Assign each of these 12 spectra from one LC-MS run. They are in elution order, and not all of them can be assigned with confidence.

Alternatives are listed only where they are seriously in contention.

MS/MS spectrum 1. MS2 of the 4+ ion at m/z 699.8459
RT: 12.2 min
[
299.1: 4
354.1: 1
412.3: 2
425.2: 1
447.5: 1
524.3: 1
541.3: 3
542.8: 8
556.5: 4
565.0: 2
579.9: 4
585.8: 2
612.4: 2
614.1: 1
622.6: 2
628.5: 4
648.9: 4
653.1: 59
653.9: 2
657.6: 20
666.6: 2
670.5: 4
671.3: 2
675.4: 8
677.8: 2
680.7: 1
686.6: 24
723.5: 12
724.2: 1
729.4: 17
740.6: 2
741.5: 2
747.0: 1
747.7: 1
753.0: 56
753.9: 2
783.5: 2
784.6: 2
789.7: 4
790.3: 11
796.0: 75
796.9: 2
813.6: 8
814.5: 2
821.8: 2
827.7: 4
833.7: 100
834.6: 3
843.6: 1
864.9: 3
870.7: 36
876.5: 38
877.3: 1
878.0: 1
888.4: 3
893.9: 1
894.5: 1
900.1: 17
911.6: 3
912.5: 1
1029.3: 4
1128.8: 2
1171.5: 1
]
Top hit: VAQLEAQC(cam)QE(me)PC(cam)KD(me)TVQIHDITGK (uncertain) / VAQLEAQC(cam)QE(me)PC(cam)K(me)DTVQIHDITGK (outside chance)
Labelled peaks (top candidate): 299.1 is b_3, 412.3 is b_4, 541.3 is b_5, 542.8 is y_14^3, 556.5 is y_10^2, 670.5 is y_6, 671.3 is y_6 M+1, 686.6 is y_17^3, 729.4 is y_18^3, 753.0 is y_19^3, 783.5 is y_7, 796.0 is y_20^3, 813.6 is y_14^2, 833.7 is y_21^3, 900.1 is y_23^3 or b_8, 911.6 is y_8, 912.5 is y_8 M+1, 1029.3 is y_17^2, 1128.8 is y_19^2

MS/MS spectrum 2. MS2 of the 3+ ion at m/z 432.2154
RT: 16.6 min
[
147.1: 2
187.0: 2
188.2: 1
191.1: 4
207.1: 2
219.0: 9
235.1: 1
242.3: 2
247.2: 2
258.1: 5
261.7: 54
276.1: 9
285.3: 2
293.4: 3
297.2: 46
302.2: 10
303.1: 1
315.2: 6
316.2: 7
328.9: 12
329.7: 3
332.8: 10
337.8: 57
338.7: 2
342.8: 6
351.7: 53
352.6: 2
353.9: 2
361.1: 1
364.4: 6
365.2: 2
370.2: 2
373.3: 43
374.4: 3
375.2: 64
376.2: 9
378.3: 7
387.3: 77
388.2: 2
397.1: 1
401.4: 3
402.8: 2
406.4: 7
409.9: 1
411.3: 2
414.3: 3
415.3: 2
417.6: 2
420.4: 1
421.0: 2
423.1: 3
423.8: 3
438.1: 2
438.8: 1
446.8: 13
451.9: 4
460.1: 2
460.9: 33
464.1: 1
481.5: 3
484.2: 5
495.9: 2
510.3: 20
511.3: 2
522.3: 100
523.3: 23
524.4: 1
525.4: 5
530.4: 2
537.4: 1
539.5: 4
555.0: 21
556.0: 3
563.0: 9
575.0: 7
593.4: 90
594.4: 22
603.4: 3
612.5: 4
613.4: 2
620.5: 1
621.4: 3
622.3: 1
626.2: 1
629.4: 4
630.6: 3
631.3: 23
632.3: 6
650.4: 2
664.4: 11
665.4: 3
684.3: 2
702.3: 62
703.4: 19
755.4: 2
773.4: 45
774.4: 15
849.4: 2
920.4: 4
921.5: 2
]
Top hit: ASSM(ox)RE(me)DLVEK (uncertain) / ASSM(ox)R(me)EDLVEK (outside chance)
Labelled peaks (top candidate): 276.1 is y_2, 302.2 is y_5^2, 337.8 is b_6-18^2, 375.2 is y_3, 376.2 is y_3 M+1, 460.9 is b_8^2, 510.3 is b_9^2, 525.4 is y_8^2, 575.0 is b_10^2, 612.5 is y_10^2, 920.4 is b_8, 921.5 is b_8 M+1

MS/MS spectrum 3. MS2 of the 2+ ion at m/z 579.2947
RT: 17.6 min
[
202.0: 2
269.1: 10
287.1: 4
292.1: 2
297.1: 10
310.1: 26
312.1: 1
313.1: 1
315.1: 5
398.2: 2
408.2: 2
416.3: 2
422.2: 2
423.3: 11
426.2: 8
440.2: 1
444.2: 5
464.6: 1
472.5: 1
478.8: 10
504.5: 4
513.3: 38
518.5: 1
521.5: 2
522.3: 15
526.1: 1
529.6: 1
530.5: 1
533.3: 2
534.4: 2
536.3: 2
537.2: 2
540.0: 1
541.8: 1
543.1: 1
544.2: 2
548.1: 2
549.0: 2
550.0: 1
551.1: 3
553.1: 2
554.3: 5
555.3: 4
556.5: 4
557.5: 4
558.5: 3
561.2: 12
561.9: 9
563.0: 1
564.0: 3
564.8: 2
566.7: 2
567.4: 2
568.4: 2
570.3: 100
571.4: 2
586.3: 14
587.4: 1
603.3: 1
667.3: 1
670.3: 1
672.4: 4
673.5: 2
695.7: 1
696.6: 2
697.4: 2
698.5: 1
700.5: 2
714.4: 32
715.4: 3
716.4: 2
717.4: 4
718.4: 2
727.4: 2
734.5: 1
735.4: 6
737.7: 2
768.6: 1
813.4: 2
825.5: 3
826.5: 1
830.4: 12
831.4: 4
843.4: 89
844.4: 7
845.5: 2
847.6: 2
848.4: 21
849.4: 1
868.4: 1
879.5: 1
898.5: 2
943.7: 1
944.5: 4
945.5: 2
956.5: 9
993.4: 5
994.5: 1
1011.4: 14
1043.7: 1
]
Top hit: GGSIQ(deam)QYIYK (secure)
Precursor mass error: -1.4 ppm | Matched intensity: 74% | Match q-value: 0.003
Labelled peaks: 287.1 is a_4, 297.1 is b_4-18, 310.1 is y_2, 315.1 is b_4, 423.3 is y_3, 426.2 is b_5-18, 444.2 is b_5, 478.8 is y_7^2, 513.3 is y_8-18^2, 522.3 is y_8^2, 554.3 is b_6-18, 570.3 is precursor-18^2, 586.3 is y_4, 587.4 is y_4 M+1, 714.4 is y_5, 715.4 is y_5 M+1, 717.4 is b_7-18, 735.4 is b_7, 825.5 is y_6-18, 826.5 is y_6-18 M+1, 830.4 is b_8-18, 843.4 is y_6, 844.4 is y_6 M+1, 848.4 is b_8, 849.4 is b_8 M+1, 956.5 is y_7, 993.4 is b_9-18, 1011.4 is b_9

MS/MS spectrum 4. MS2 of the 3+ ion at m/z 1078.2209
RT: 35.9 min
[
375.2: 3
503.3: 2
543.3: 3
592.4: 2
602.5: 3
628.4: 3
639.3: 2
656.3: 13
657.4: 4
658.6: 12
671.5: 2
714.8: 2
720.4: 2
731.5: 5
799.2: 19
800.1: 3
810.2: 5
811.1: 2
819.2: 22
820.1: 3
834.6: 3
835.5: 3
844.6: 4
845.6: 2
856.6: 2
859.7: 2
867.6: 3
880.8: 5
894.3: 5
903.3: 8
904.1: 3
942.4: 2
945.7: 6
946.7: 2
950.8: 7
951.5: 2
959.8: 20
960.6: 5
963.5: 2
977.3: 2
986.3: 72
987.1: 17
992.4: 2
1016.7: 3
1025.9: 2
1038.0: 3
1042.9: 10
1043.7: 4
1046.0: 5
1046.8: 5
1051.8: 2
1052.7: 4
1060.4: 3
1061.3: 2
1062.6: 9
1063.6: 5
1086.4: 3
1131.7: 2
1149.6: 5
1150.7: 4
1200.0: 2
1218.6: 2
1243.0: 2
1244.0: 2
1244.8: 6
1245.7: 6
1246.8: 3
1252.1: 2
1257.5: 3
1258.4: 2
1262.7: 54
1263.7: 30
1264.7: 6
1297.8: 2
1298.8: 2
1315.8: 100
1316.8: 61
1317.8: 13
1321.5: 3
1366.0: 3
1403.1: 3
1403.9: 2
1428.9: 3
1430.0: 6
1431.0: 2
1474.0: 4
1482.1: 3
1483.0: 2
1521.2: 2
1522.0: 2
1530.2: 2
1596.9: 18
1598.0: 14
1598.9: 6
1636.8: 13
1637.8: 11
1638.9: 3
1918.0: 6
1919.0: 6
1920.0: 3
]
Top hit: (cam)-VNSAYQDKVSLPNYPAIPSDATLEVQSLR (uncertain)
Labelled peaks: 375.2 is y_3, 503.3 is y_4, 602.5 is y_5, 658.6 is y_12^2, 720.4 is b_6, 731.5 is y_6, 799.2 is y_15^2, 819.2 is b_14^2, 844.6 is y_7, 845.6 is y_7 M+1, 867.6 is b_15^2, 903.3 is b_16^2, 945.7 is y_8, 946.7 is y_8 M+1, 959.8 is b_17^2, 986.3 is y_18^2, 1016.7 is y_9, 1042.9 is y_19^2 or b_19-18^2, 1062.6 is b_9, 1063.6 is b_9 M+1, 1149.6 is b_10, 1150.7 is b_10 M+1, 1262.7 is b_11, 1263.7 is b_11 M+1, 1315.8 is y_12, 1316.8 is y_12 M+1, 1428.9 is y_13, 1596.9 is y_15, 1598.0 is y_15 M+1, 1636.8 is b_14, 1637.8 is b_14 M+1, 1918.0 is b_17, 1919.0 is b_17 M+1

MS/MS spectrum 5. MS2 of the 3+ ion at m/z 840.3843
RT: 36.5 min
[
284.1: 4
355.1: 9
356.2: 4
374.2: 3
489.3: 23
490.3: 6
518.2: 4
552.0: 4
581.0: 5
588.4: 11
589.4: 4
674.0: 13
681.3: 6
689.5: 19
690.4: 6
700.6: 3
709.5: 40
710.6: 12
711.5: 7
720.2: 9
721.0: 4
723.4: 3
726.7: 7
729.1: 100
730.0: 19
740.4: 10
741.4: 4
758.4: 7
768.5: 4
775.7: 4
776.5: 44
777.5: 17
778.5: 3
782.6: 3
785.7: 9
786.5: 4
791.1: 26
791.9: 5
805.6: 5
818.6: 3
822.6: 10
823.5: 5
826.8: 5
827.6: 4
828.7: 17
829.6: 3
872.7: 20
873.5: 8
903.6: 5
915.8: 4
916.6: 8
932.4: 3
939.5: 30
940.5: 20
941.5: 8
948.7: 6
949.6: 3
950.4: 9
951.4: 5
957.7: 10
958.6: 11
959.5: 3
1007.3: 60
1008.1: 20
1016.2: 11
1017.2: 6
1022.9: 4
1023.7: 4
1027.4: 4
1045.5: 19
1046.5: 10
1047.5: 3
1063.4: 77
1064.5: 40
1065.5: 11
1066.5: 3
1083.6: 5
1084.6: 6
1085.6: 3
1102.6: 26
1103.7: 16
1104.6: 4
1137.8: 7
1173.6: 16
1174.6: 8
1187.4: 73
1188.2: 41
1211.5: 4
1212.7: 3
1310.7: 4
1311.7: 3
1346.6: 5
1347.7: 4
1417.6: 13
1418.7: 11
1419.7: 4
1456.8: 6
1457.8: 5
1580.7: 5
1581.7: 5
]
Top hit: SGAGTEDSAC(pam)IPWAYYSTVDQVK (favoured)
Labelled peaks: 489.3 is y_4, 490.3 is y_4 M+1, 581.0 is b_12^2, 588.4 is y_5, 589.4 is y_5 M+1, 674.0 is b_13^2, 689.5 is y_6, 690.4 is y_6 M+1, 709.5 is b_14^2, 729.1 is y_12^2, 776.5 is y_7, 777.5 is y_7 M+1, 785.7 is y_13^2, 791.1 is b_15^2, 872.7 is y_14^2 or b_16^2, 932.4 is b_10-18, 939.5 is y_8, 940.5 is y_8 M+1, 950.4 is b_10, 957.7 is b_18-18^2, 1007.3 is b_19-18^2, 1016.2 is b_19^2, 1045.5 is b_11-18, 1046.5 is b_11-18 M+1, 1063.4 is b_11, 1064.5 is b_11 M+1, 1084.6 is y_9-18, 1102.6 is y_9, 1103.7 is y_9 M+1, 1173.6 is y_10, 1174.6 is y_10 M+1, 1187.4 is b_22^2, 1346.6 is b_13, 1347.7 is b_13 M+1, 1417.6 is b_14, 1418.7 is b_14 M+1, 1456.8 is y_12, 1457.8 is y_12 M+1, 1580.7 is b_15, 1581.7 is b_15 M+1

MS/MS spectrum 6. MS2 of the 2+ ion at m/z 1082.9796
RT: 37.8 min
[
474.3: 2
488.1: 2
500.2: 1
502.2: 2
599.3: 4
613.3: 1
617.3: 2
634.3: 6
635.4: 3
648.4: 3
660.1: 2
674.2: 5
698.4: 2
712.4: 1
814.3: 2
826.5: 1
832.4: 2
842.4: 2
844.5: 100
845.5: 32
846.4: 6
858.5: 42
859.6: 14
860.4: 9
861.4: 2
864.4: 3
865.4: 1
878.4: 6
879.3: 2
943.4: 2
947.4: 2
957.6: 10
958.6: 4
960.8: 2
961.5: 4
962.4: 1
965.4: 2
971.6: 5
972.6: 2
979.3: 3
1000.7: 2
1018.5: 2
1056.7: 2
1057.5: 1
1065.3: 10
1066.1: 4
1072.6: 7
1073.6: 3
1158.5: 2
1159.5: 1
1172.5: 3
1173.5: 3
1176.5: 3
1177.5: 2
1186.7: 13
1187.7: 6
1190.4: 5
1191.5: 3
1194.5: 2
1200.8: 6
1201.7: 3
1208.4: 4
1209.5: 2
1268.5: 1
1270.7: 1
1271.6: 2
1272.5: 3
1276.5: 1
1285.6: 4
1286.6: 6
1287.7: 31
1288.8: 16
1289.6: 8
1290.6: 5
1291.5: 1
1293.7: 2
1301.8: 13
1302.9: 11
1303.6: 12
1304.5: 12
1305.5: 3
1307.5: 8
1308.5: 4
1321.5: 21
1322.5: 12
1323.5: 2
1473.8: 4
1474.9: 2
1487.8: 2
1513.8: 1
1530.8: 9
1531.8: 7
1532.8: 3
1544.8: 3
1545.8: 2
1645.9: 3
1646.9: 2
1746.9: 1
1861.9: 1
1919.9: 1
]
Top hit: E(me)C(cam)DTDGWTNDIPIC(cam)EVVK (uncertain) / EC(cam)D(me)TDGWTNDIPIC(cam)EVVK (outside chance)
Labelled peaks (top candidate): 502.2 is b_4-18, 634.3 is y_5, 674.2 is b_6-18, 844.5 is y_7, 845.5 is y_7 M+1, 878.4 is b_7, 879.3 is b_7 M+1, 957.6 is y_8, 958.6 is y_8 M+1, 961.5 is b_8-18, 962.4 is b_8-18 M+1, 979.3 is b_8, 1072.6 is y_9, 1073.6 is y_9 M+1, 1186.7 is y_10, 1187.7 is y_10 M+1, 1190.4 is b_10-18, 1208.4 is b_10, 1209.5 is b_10 M+1, 1287.7 is y_11, 1288.8 is y_11 M+1, 1303.6 is b_11-18, 1321.5 is b_11, 1322.5 is b_11 M+1, 1473.8 is y_12, 1474.9 is y_12 M+1, 1530.8 is y_13, 1645.9 is y_14, 1646.9 is y_14 M+1, 1919.9 is b_16

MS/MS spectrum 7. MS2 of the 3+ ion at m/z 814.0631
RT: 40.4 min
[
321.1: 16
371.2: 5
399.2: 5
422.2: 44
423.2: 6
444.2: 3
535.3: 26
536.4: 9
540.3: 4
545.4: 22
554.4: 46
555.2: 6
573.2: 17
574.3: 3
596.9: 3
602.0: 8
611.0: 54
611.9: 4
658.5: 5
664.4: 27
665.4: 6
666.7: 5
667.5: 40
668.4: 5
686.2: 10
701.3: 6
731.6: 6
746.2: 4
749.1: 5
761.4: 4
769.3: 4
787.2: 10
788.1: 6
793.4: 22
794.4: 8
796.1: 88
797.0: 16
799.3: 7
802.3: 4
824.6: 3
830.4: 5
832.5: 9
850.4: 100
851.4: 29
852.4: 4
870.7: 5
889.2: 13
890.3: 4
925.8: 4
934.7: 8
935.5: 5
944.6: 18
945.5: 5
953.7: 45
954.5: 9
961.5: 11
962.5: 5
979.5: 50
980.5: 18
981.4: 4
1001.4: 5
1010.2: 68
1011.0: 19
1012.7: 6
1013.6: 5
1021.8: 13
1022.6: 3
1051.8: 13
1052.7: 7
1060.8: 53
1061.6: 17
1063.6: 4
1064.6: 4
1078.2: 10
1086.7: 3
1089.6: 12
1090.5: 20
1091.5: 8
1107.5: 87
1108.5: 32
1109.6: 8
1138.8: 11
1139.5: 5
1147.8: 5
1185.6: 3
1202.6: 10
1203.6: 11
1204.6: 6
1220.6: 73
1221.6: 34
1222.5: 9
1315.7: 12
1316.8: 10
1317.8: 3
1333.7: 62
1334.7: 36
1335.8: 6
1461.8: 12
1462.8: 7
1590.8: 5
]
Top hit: unassigned

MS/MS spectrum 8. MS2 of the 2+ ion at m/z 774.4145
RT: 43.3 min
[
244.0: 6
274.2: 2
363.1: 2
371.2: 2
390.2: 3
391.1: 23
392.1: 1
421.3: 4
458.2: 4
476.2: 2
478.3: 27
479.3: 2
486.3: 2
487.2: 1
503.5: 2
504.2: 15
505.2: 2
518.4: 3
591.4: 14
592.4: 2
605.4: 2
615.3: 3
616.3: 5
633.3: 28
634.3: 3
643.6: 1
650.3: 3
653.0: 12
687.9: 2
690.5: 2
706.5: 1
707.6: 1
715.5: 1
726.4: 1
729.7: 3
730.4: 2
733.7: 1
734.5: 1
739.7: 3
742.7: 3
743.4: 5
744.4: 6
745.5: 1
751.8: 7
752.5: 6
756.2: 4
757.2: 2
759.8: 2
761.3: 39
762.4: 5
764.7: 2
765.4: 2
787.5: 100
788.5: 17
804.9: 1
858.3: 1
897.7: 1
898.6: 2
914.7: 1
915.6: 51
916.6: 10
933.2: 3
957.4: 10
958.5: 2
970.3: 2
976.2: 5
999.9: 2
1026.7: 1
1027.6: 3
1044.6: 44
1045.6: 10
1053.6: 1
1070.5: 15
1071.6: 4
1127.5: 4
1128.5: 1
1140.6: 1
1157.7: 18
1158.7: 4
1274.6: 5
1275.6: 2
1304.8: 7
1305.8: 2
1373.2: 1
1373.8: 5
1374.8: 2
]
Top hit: (cam)-ADFLEQPVLGFVR (favoured)
Labelled peaks: 244.0 is b_2, 274.2 is y_2, 391.1 is b_3, 392.1 is b_3 M+1, 421.3 is y_3, 458.2 is y_8^2, 478.3 is y_4, 479.3 is y_4 M+1, 486.3 is b_4-18, 504.2 is b_4, 505.2 is b_4 M+1, 591.4 is y_5, 592.4 is y_5 M+1, 605.4 is a_5, 615.3 is b_5-18, 616.3 is b_5-17, 633.3 is b_5, 634.3 is b_5 M+1, 653.0 is y_11^2, 743.4 is b_6-18, 744.4 is b_6-17, 745.5 is b_6-17 M+1, 761.3 is b_6, 762.4 is b_6 M+1, 787.5 is y_7, 788.5 is y_7 M+1, 858.3 is b_7, 898.6 is y_8-17, 915.6 is y_8, 916.6 is y_8 M+1, 957.4 is b_8, 958.5 is b_8 M+1, 1027.6 is y_9-17, 1044.6 is y_9, 1045.6 is y_9 M+1, 1070.5 is b_9, 1071.6 is b_9 M+1, 1127.5 is b_10, 1128.5 is b_10 M+1, 1157.7 is y_10, 1158.7 is y_10 M+1, 1274.6 is b_11, 1275.6 is b_11 M+1, 1304.8 is y_11, 1305.8 is y_11 M+1, 1373.8 is b_12, 1374.8 is b_12 M+1

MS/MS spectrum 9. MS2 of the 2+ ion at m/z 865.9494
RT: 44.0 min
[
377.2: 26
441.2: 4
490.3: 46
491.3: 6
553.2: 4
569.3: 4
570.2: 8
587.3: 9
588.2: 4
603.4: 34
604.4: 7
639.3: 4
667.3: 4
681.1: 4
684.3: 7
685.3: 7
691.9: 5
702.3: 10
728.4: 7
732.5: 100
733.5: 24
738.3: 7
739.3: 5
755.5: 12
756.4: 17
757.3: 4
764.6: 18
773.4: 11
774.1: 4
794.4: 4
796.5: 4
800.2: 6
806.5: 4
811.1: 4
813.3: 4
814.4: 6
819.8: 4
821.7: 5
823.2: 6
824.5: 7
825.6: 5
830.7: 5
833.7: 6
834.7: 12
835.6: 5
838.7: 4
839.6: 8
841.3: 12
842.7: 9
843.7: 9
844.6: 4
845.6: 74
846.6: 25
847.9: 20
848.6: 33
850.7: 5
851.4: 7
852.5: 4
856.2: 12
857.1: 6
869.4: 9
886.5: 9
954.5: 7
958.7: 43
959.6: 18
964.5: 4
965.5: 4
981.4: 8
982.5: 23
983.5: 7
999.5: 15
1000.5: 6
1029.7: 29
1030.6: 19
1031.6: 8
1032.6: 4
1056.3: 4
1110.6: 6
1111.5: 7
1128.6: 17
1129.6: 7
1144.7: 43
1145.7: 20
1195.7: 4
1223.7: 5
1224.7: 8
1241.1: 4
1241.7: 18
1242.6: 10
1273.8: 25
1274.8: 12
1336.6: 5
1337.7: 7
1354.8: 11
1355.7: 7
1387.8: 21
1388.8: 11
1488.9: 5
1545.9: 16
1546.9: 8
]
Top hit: (cam)-GAGTNEDALIEILTTR (outside chance)
Labelled peaks: 377.2 is y_3, 441.2 is b_5-17, 490.3 is y_4, 491.3 is y_4 M+1, 569.3 is b_6-18, 570.2 is b_6-17, 587.3 is b_6, 588.2 is b_6 M+1, 603.4 is y_5, 604.4 is y_5 M+1, 684.3 is b_7-18, 685.3 is b_7-17, 702.3 is b_7, 732.5 is y_6, 733.5 is y_6 M+1, 756.4 is b_8-17, 757.3 is b_8-17 M+1, 764.6 is y_14-18^2, 773.4 is b_8, 845.6 is y_7, 846.6 is y_7 M+1, 869.4 is b_9-17, 886.5 is b_9, 958.7 is y_8, 959.6 is y_8 M+1, 982.5 is b_10-17, 983.5 is b_10-17 M+1, 999.5 is b_10, 1000.5 is b_10 M+1, 1029.7 is y_9, 1030.6 is y_9 M+1, 1110.6 is b_11-18, 1111.5 is b_11-17, 1128.6 is b_11, 1129.6 is b_11 M+1, 1144.7 is y_10, 1145.7 is y_10 M+1, 1223.7 is b_12-18, 1224.7 is b_12-17, 1241.7 is b_12, 1242.6 is b_12 M+1, 1273.8 is y_11, 1274.8 is y_11 M+1, 1337.7 is b_13-17, 1354.8 is b_13, 1355.7 is b_13 M+1, 1387.8 is y_12, 1388.8 is y_12 M+1, 1488.9 is y_13, 1545.9 is y_14, 1546.9 is y_14 M+1

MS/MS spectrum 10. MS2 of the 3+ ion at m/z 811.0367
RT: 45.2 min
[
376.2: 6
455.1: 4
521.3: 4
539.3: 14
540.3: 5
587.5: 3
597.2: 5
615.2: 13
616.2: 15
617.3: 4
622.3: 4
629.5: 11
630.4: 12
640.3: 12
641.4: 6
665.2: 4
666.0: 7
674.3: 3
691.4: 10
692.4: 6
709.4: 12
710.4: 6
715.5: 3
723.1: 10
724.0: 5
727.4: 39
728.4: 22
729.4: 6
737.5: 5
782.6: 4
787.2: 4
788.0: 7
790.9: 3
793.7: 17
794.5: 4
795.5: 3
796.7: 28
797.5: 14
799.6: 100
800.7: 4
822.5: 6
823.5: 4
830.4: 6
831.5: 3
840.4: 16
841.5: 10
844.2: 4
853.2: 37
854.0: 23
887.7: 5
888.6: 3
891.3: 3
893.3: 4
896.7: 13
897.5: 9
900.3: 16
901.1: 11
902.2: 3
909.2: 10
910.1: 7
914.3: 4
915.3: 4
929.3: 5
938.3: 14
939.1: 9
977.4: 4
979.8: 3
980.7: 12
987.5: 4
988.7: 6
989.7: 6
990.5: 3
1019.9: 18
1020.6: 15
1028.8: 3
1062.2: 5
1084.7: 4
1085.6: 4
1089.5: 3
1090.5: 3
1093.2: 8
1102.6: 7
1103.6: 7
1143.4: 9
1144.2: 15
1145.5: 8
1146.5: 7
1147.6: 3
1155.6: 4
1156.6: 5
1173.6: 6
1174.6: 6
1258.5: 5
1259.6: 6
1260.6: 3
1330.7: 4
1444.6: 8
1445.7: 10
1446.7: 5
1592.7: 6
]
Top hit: FGSYC(pam)PTTC(cam)GIADFLSTYQTK (uncertain)
Labelled peaks: 376.2 is y_3, 455.1 is b_4, 521.3 is y_4-18, 539.3 is y_4, 540.3 is y_4 M+1, 587.5 is y_10^2, 622.3 is y_5-18, 640.3 is y_5, 641.4 is y_5 M+1, 709.4 is y_6-18, 723.1 is b_13^2, 727.4 is y_6, 728.4 is y_6 M+1, 796.7 is b_14^2, 822.5 is y_7-18, 840.4 is y_7, 841.5 is y_7 M+1, 853.2 is b_15^2 or y_15^2, 896.7 is b_16^2, 987.5 is y_8, 1102.6 is y_9, 1103.6 is y_9 M+1, 1143.4 is b_20^2, 1145.5 is b_10, 1146.5 is b_10 M+1, 1156.6 is y_10-17, 1173.6 is y_10, 1258.5 is b_11, 1444.6 is b_13

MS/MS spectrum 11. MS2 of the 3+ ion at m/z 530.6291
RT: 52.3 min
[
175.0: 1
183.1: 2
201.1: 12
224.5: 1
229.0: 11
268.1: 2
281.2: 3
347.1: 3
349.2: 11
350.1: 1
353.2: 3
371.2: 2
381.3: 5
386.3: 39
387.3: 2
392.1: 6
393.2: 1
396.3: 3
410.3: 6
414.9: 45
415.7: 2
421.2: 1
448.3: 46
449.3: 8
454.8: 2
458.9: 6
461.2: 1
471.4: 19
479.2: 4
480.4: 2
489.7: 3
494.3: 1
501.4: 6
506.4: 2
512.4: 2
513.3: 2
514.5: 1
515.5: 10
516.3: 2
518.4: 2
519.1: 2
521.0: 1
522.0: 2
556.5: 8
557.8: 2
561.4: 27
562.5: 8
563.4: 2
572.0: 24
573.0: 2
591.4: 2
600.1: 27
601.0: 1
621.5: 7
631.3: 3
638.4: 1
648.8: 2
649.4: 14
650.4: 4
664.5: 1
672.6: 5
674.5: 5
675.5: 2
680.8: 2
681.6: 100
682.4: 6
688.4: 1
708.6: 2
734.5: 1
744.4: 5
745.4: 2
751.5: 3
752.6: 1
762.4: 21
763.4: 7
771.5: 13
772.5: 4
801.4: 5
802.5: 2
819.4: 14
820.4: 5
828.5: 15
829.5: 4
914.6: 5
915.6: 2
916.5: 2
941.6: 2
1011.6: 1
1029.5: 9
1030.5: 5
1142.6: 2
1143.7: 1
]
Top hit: DLYSGLIGPLIVC(pam)R (favoured)
Labelled peaks: 201.1 is a_2, 229.0 is b_2, 281.2 is y_4^2, 349.2 is y_2, 350.1 is y_2 M+1, 386.3 is y_6^2, 392.1 is b_3, 393.2 is b_3 M+1, 410.3 is b_8^2, 414.9 is y_7^2, 448.3 is y_3, 449.3 is y_3 M+1, 458.9 is b_9^2, 471.4 is y_8^2, 479.2 is b_4, 506.4 is b_10-18^2, 515.5 is b_10^2, 556.5 is y_10^2, 561.4 is y_4, 562.5 is y_4 M+1, 572.0 is b_11^2, 600.1 is y_11^2, 621.5 is b_12^2, 631.3 is b_6-18, 649.4 is b_6, 650.4 is b_6 M+1, 674.5 is y_5, 675.5 is y_5 M+1, 681.6 is y_12^2, 744.4 is b_7-18, 745.4 is b_7-18 M+1, 762.4 is b_7, 763.4 is b_7 M+1, 771.5 is y_6, 772.5 is y_6 M+1, 801.4 is b_8-18, 802.5 is b_8-18 M+1, 819.4 is b_8, 820.4 is b_8 M+1, 828.5 is y_7, 829.5 is y_7 M+1, 916.5 is b_9, 941.6 is y_8, 1029.5 is b_10, 1030.5 is b_10 M+1

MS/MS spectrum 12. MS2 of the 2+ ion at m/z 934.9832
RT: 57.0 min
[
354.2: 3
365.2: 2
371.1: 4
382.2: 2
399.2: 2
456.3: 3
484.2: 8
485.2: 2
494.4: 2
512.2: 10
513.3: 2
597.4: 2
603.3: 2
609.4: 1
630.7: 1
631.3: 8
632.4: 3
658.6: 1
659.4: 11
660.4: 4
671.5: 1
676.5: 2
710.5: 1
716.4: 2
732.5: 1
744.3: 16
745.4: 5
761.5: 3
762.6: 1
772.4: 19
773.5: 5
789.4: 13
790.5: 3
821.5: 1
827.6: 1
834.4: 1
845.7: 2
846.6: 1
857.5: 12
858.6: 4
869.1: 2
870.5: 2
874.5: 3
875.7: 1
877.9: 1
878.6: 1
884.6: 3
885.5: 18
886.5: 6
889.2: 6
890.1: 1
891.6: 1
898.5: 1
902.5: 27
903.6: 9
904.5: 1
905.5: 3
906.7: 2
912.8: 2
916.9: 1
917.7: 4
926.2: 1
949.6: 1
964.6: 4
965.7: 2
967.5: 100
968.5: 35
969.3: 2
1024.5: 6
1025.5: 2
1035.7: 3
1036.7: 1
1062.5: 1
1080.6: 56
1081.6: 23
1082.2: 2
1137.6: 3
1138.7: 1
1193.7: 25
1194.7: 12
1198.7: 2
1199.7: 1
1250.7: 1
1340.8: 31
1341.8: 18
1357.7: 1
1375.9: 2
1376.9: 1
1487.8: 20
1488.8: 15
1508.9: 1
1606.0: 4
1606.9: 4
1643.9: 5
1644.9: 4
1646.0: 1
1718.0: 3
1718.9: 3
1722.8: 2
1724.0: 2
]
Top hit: (cam)-GPGLFFILPC(cam)TDSFIK (uncertain)
Labelled peaks: 354.2 is a_4, 382.2 is b_4, 484.2 is y_8^2, 494.4 is y_4, 597.4 is y_10^2, 659.4 is b_6-17, 660.4 is b_6-17 M+1, 710.5 is y_6, 744.3 is y_12^2, 761.5 is a_7, 789.4 is b_7, 790.5 is b_7 M+1, 869.1 is y_15-18^2, 874.5 is a_8, 884.6 is b_8-18, 885.5 is b_8-17, 886.5 is b_8-17 M+1, 902.5 is b_8, 903.6 is b_8 M+1, 967.5 is y_8, 968.5 is y_8 M+1, 1080.6 is y_9, 1081.6 is y_9 M+1, 1193.7 is y_10, 1194.7 is y_10 M+1, 1340.8 is y_11, 1341.8 is y_11 M+1, 1487.8 is y_12, 1488.8 is y_12 M+1, 1722.8 is b_15

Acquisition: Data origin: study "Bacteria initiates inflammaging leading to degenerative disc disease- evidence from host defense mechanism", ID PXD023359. Sample origin: Homo sapiens. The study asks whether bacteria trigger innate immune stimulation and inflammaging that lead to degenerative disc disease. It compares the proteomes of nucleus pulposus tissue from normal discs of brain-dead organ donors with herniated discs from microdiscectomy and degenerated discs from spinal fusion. Digestion enzyme: trypsin. Spectra were recorded on LTQ Orbitrap Velos using CID fragmentation. Fragment m/z values are accurate only to about 0.5.